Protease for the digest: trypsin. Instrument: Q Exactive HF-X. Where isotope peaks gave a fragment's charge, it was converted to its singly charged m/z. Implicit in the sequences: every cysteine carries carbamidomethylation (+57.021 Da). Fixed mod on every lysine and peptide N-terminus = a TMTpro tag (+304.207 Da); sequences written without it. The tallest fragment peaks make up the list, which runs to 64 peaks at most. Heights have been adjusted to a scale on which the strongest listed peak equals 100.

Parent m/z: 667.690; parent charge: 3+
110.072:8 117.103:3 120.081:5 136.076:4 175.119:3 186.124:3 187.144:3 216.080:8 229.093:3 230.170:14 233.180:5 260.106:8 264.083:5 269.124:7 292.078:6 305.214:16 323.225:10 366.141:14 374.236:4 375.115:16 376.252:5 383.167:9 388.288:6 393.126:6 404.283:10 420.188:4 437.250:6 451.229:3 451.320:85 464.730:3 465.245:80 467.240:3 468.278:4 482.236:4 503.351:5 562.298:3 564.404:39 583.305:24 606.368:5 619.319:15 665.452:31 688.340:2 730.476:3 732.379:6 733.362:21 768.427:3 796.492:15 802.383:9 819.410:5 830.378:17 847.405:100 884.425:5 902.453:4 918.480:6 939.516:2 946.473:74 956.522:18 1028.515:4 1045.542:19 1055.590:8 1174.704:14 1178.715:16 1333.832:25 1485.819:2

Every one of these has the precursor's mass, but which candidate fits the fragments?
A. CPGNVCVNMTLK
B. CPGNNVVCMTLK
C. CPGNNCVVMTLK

Answer: B
Looking at matched b and y ions, we get 8 for A, 13 for B and 9 for C.

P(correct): 99%
Fragment assignments:
229.093  NN internal
260.106  VC internal
264.083  CM-CO internal
269.124  PGN internal
292.078  CM internal
305.214  whole tag
375.115  CMT-H2O internal
383.167  PGNN internal
393.126  CMT internal
437.250  a1
451.320  y1
465.245  b1
482.236  PGNNV internal
562.298  b2
564.404  y2
619.319  b3
665.452  y3
733.362  b4
796.492  y4
819.410  a5
830.378  b5-NH3
847.405  b5
918.480  a6
946.473  b6
956.522  y5
1028.515  b7-NH3
1045.542  b7
1055.590  y6